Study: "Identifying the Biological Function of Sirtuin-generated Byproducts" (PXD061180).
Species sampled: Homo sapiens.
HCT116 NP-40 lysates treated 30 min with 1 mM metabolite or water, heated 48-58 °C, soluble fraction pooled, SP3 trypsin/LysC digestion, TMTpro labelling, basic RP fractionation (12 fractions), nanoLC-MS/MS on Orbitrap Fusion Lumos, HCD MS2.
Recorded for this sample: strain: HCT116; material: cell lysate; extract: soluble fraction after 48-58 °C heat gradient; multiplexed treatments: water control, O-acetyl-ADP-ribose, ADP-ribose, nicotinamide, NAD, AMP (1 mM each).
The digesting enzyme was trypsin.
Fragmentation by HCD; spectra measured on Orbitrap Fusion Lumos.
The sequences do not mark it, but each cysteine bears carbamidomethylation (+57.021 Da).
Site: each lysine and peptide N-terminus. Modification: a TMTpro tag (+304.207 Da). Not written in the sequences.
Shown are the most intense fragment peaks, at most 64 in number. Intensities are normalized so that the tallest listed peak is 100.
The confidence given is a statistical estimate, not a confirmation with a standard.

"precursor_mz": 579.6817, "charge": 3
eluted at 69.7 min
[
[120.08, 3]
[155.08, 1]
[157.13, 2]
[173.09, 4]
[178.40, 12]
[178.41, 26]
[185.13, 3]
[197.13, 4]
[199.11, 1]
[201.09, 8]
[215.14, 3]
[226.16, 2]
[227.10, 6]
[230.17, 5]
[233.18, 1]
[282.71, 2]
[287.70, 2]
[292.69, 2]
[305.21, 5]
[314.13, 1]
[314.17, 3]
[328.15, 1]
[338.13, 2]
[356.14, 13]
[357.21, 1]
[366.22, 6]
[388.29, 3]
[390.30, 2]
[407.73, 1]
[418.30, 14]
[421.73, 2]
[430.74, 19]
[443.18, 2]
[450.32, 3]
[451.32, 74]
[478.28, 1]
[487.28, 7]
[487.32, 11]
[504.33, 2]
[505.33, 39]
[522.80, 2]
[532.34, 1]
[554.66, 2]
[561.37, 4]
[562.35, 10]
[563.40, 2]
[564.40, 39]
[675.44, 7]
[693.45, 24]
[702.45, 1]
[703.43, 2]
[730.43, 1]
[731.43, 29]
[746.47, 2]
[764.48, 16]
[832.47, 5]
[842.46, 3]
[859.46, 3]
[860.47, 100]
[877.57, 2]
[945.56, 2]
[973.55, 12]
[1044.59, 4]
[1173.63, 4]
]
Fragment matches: {"y1": 451.32, "y1^2": 226.16, "y2": 564.40, "y2^2": 282.71, "y3": 693.45, "y4": 764.48, "y5": 877.57, "b1": 418.30, "b2": 505.33, "b4": 731.43, "b5": 860.47, "b6": 973.55, "b7": 1044.59, "b8": 1173.63, "y3-H2O": 675.44, "y4-H2O": 746.47, "b2-H2O": 487.32, "b5-H2O": 842.46, "a1": 390.30, "a4": 703.43, "a5": 832.47, "a6": 945.56, "internal LA-CO": 157.13, "internal AE-CO": 173.09, "internal LA": 185.13, "internal PE-CO": 199.11, "internal AE": 201.09, "internal PE": 227.10, "internal SPE": 314.13, "internal ELA": 314.17, "internal PEE-H2O": 338.13, "internal PEE": 356.14, "internal SPEE": 443.18, "cleaved tag": 305.21}
Proposed peptides:
1. LSPEELAELK [0.99]
Mods: only the fixed ones | Chemical formula: C66[13C]14H135N13[15N]4O24 | Calculated monoisotopic mass: 1736.0217 Da | Precursor mass error: +0.9 ppm | Bonds covered: 8 of 9 | Organism: Homo sapiens | Order not fixed by the main ion series: P3-E4